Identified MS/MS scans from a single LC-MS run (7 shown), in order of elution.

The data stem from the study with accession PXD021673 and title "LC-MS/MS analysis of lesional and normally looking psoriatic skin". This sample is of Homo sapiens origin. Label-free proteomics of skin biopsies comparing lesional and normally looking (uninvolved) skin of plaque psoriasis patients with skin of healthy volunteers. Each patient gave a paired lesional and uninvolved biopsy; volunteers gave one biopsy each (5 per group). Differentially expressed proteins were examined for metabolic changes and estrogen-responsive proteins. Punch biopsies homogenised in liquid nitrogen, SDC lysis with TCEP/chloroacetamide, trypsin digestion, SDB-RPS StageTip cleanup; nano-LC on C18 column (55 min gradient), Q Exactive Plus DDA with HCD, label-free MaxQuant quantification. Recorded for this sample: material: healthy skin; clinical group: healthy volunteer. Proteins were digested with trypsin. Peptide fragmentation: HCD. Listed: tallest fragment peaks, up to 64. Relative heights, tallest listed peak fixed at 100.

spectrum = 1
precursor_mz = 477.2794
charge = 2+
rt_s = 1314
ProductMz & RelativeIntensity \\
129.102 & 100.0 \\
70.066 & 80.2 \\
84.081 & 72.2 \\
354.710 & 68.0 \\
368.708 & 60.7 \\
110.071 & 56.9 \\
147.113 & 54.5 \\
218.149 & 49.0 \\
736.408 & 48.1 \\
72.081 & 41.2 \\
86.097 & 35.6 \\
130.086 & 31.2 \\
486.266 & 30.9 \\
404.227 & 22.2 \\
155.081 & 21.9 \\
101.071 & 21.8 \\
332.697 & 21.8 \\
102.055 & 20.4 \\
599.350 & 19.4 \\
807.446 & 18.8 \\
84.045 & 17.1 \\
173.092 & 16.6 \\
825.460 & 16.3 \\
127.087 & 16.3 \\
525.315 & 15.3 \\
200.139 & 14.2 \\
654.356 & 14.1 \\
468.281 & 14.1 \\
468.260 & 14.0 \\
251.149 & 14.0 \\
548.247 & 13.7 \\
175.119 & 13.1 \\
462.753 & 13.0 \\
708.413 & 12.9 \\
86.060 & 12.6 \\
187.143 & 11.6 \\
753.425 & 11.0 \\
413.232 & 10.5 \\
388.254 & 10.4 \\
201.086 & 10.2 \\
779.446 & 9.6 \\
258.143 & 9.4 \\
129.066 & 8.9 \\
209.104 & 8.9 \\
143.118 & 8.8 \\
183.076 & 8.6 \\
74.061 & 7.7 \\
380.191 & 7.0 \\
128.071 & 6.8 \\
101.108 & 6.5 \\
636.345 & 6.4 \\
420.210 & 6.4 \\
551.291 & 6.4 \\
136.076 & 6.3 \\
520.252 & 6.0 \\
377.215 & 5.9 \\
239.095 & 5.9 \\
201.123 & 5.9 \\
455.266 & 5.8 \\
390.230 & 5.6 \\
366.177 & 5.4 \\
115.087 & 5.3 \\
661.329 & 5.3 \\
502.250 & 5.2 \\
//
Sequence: TLRDLHAK
Match probability: 95%
Annotated peaks:
a1 74.061
imm K-NH3 84.081
imm L/I 86.097
imm K 101.108
imm H 110.071
y1-H2O 129.102
y1-NH3 130.086
y1 147.113
a2 187.143
y2-H2O 200.139
y2-NH3 201.123
y2 218.149
internal DLH 366.177
b6^2 368.708
b7^2 404.227
b4-H2O 468.260
b4 486.266
b5 599.350
a6 708.413
b6 736.408
a7 779.446
b7 807.446

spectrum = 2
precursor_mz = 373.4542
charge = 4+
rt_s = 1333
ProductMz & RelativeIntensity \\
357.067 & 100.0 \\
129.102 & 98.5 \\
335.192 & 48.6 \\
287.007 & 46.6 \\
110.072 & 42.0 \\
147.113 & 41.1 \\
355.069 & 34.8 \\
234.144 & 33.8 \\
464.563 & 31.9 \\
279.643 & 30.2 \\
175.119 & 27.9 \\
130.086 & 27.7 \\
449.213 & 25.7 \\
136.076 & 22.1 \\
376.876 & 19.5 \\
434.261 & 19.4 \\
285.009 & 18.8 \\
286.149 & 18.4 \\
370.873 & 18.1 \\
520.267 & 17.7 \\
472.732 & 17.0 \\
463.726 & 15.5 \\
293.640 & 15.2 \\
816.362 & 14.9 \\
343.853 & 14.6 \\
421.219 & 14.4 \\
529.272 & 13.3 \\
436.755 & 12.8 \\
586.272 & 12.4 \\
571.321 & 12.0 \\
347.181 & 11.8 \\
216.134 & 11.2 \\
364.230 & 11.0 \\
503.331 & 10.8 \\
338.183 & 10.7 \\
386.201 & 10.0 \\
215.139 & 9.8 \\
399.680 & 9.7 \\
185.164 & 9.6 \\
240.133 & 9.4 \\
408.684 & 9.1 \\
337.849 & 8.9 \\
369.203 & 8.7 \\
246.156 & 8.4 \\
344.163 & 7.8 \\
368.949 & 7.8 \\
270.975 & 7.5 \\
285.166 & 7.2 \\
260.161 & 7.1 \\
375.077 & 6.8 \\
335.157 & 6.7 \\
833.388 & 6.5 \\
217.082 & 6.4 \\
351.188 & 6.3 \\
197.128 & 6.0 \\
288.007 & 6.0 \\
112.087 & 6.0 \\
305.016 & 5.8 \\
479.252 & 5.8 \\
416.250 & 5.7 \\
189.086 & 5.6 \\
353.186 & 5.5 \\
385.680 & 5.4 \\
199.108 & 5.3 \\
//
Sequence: REYHTEKLVTSK
Match probability: 99%
Annotated peaks:
imm H 110.072
imm R-NH3 112.087
y1-H2O 129.102
y1-NH3 130.086
imm Y 136.076
y1 147.113
internal TS 189.086
y2-H2O 216.134
y2 234.144
b2 286.149
b4^2 293.640
b5-H2O^2 335.157
y3 335.192
b5^2 344.163
b8^3 353.186
parent-H2O^4 368.949
parent-H2O^4 M+1 369.203
b6-H2O^2 399.680
b6^2 408.684
y4-H2O 416.250
a3 421.219
y4 434.261
b3 449.213
b7-H2O^2 463.726
b7^2 472.732
b8-H2O^2 520.267
b8^2 529.272
b4 586.272
b6 816.362

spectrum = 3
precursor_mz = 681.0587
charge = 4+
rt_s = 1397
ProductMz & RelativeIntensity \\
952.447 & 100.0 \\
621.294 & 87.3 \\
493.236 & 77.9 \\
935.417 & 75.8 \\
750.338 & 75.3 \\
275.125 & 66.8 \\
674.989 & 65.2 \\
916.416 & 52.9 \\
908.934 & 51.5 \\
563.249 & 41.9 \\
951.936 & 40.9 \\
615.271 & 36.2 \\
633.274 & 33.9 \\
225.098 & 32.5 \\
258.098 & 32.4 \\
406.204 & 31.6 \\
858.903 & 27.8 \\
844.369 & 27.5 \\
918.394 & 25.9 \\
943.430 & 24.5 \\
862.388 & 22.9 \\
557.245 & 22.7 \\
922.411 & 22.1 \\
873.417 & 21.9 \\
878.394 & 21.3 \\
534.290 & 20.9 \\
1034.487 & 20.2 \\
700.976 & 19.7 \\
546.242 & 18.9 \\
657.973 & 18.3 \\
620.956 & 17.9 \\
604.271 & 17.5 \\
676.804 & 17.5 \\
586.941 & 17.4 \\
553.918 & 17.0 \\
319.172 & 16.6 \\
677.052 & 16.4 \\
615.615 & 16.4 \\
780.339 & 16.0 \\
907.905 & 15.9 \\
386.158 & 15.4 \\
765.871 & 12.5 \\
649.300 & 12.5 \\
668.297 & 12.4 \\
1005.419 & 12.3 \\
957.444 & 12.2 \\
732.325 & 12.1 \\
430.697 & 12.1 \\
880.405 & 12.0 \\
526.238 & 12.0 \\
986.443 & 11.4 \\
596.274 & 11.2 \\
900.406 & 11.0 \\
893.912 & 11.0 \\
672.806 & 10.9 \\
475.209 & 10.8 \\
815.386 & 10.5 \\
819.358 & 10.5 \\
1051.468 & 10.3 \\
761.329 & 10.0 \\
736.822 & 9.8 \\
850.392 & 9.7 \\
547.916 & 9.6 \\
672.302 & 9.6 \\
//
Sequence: HHEAASWADSSRHSQVGQEQSSGSR
Match probability: 99%
Annotated peaks:
internal HS 225.098
b2 275.125
y3 319.172
b3-H2O 386.158
y4 406.204
y8-H2O^2 430.697
b4 475.209
y5 493.236
b5 546.242
b15^3 563.249
b16^3 596.274
y6-NH3 604.271
y6 621.294
b6 633.274
b12^2 668.297
parent-NH3^4 676.804
parent-NH3^4 M+1 677.052
b19^3 700.976
y7-H2O 732.325
b13^2 736.822
y7 750.338
b14^2 780.339
y15^2 815.386
b7 819.358
b15^2 844.369
y16-NH3^2 850.392
y16^2 858.903
y8 878.394
b16^2 893.912
y17-NH3^2 907.905
y17^2 916.416
y9-NH3 918.394
b17^2 922.411
y9 935.417
y18-NH3^2 943.430
y18^2 951.936
b18^2 986.443
b9 1005.419
y10 1034.487

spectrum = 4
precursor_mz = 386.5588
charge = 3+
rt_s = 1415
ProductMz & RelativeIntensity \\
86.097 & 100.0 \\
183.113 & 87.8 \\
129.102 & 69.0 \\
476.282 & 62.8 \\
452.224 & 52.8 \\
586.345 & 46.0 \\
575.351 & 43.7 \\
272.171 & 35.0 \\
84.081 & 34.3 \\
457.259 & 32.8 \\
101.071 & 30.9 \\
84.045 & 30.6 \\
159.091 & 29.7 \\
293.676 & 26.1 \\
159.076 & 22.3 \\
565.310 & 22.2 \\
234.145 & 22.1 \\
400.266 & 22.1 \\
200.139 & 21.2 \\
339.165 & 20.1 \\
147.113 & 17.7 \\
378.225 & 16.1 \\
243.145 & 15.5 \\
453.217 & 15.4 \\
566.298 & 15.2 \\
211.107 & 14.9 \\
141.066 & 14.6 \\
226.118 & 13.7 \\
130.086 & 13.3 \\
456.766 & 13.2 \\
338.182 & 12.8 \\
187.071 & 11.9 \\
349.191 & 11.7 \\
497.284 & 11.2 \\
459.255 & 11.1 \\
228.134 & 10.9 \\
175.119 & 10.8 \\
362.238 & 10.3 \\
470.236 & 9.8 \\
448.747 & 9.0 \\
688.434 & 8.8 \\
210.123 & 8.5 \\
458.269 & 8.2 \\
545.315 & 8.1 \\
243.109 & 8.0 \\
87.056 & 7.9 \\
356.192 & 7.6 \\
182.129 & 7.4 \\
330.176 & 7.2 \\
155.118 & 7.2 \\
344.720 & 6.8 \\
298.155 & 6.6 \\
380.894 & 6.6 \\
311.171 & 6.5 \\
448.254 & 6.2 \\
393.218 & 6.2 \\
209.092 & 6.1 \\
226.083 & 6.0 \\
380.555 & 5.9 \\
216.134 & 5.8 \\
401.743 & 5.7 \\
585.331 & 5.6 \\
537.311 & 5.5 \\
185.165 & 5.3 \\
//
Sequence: QVQNLVNKSK
Match probability: 99%
Annotated peaks:
imm Q-NH3 84.045
imm K-NH3 84.081
imm L/I 86.097
imm N 87.056
a1 101.071
y1-H2O 129.102
y1-NH3 130.086
y1 147.113
a2 200.139
b2-H2O 210.123
b2-NH3 211.107
y2-H2O 216.134
b2 228.134
y2 234.145
internal QN 243.109
internal NK 243.145
internal NKS 330.176
b3-H2O 338.182
b3-NH3 339.165
y6^2 344.720
b3 356.192
y3 362.238
parent-H2O^3 380.555
parent-H2O^3 M+1 380.894
y7^2 401.743
b4-H2O 452.224
y8-H2O^2 456.766
y8-NH3^2 457.259
y4-H2O 458.269
y4-NH3 459.255
b4 470.236
y4 476.282
b5-H2O 565.310
b5-NH3 566.298
y5 575.351
y6 688.434

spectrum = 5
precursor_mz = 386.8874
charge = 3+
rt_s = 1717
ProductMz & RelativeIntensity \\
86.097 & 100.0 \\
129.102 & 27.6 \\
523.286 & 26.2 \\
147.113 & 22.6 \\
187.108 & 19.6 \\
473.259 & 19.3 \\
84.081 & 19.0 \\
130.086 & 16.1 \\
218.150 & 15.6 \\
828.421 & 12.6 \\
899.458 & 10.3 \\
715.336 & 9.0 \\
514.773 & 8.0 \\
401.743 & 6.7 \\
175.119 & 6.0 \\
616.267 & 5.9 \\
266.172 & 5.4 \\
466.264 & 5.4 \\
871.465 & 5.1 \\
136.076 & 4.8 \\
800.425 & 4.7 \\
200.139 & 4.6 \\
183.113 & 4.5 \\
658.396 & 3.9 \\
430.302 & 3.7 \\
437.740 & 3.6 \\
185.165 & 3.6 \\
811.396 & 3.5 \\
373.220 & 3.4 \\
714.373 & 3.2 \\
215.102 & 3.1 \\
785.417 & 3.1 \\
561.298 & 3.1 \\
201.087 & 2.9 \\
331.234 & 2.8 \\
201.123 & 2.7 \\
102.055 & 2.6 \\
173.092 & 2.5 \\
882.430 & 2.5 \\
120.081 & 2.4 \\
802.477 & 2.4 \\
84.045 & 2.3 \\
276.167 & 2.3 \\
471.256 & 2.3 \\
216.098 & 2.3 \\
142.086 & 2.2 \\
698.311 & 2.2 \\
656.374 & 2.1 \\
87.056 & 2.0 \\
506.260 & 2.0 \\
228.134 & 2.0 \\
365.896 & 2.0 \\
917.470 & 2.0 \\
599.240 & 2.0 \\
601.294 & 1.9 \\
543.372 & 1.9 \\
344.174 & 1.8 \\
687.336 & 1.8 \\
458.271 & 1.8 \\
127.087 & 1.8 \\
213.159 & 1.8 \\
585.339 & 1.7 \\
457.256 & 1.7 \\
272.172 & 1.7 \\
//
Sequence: INETRDVLAK
Match probability: 99%
Annotated peaks:
imm E-H2O 84.045
imm K-NH3 84.081
imm L/I 86.097
imm N 87.056
imm E 102.055
y1-H2O 129.102
y1-NH3 130.086
y1 147.113
internal VL-CO 185.165
internal DV-CO 187.108
a2 200.139
y2-NH3 201.123
internal VL 213.159
internal DV 215.102
y2 218.150
b2 228.134
y3 331.234
y7^2 401.743
y4 430.302
y8-H2O^2 457.256
y8^2 466.264
b8^2 471.256
y9-NH3^2 514.773
y9^2 523.286
a7 800.425
y7 802.477
b7-NH3 811.396
b7 828.421

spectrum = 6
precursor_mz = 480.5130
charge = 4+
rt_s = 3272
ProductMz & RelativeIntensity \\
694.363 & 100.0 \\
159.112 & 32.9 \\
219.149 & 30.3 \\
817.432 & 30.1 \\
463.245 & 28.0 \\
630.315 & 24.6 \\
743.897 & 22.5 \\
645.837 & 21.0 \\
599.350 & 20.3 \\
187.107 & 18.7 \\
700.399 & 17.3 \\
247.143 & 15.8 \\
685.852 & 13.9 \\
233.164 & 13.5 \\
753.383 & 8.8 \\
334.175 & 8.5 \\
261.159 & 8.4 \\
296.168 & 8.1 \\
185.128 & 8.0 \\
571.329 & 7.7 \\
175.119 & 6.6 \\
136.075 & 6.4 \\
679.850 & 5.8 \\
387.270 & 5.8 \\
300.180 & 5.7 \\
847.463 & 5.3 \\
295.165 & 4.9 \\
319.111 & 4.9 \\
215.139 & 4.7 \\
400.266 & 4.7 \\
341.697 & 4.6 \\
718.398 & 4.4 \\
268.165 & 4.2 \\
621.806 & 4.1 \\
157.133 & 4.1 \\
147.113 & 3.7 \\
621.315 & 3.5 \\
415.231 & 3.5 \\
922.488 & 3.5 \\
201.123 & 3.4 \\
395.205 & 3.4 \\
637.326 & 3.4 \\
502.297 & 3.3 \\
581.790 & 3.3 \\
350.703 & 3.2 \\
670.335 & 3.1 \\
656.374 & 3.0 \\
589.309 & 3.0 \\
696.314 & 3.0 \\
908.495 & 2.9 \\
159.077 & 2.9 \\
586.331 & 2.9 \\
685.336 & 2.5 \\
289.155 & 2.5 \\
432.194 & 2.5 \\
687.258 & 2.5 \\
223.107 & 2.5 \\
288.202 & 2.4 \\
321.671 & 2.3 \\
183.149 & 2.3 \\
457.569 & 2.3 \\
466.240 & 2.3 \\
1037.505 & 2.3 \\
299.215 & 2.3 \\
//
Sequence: VSVFVPPRDGFFGNPRK
Match probability: 99%
Annotated peaks:
y1 147.113
a2 159.112
b2 187.107
internal VF-CO 219.149
internal VF 247.143
b3-H2O 268.165
internal SVF 334.175
y3 400.266
b4-H2O 415.231
y12^3 463.245
internal PPRD 466.240
y5 571.329
y11-NH3^2 637.326
y11^2 645.837
y12-NH3^2 685.852
y12^2 694.363
y6 718.398
y13^2 743.897
y14^2 817.432
y8 922.488
y9 1037.505

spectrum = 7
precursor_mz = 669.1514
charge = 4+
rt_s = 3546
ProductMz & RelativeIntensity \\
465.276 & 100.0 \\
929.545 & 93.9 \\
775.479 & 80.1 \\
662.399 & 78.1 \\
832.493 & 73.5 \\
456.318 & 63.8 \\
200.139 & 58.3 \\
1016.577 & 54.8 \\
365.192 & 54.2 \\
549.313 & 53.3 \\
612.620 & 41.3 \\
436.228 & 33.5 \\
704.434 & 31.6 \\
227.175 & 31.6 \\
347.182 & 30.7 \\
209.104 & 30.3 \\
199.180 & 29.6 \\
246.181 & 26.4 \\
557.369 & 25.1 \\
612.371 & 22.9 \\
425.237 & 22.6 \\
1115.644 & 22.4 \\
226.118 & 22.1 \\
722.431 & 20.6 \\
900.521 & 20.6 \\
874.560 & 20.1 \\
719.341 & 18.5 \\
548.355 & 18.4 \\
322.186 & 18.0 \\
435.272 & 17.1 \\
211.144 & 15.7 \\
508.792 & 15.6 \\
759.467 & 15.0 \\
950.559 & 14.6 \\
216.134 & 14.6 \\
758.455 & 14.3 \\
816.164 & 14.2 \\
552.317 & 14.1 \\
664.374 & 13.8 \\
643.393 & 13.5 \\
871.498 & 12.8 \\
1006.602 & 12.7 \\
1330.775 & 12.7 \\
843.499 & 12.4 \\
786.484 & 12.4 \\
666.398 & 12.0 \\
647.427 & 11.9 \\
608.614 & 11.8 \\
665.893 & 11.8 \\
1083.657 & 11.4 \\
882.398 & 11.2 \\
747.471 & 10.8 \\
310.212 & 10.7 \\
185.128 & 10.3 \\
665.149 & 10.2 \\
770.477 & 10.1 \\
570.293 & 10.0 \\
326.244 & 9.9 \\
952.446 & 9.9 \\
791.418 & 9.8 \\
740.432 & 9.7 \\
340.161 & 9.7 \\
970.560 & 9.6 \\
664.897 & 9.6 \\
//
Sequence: NLHALILVNNKISKVSPGAFTPLVK
Match probability: 98%
Annotated peaks:
internal AL 185.128
internal LI-CO 199.180
a2 200.139
internal HA 209.104
internal PL 211.144
internal SK 216.134
internal PGA 226.118
internal LI 227.175
y2 246.181
internal PLV 310.212
internal LHA 322.186
internal ILV 326.244
b3-H2O 347.182
b3 365.192
internal LHAL 435.272
b4 436.228
y4 456.318
y9^2 465.276
y10^2 508.792
b5 549.313
y5 557.369
y23^4 612.371
y23^4 M+1 612.620
b6 662.399
parent-NH3^4 664.897
parent-NH3^4 M+1 665.149
y13^2 665.893
y13^2 M+1 666.398
y6 704.434
y14^2 722.431
b7-NH3 758.455
y22^3 770.477
b7 775.479
y15^2 786.484
y23^3 816.164
y8 832.493
y16^2 843.499
b8 874.560
y17^2 900.521
y9 929.545
y19^2 1006.602
y10 1016.577
y11 1115.644
y13 1330.775